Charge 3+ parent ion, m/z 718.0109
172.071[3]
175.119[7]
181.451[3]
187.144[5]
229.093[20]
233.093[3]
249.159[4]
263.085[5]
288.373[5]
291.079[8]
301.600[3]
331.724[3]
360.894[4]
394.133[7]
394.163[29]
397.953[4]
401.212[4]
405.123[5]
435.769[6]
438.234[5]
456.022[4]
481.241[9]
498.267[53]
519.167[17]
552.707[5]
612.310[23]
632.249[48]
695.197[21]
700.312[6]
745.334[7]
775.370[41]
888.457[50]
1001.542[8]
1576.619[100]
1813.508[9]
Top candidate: C(+39.99)FGGNIIYDQLLYNPPER [0.75]
Neutral mass: 2151.011 Da
Matched peaks: 498.267 y4; 888.457 y7; 632.249 b6; 775.370 y6; 612.310 y5; 229.093 GGN internal; 519.167 b5; 481.241 y4-NH3; 1001.542 y8; 291.079 b2; 175.119 y1; 745.334 b7; 263.085 a2; 405.123 b4; 401.212 y3; 172.071 GN internal

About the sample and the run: Sample organism: Schistosoma mansoni. Conditions of this sample: material: esophageal fragment; time: adult, 45 days after mouse infection. Protease used: trypsin.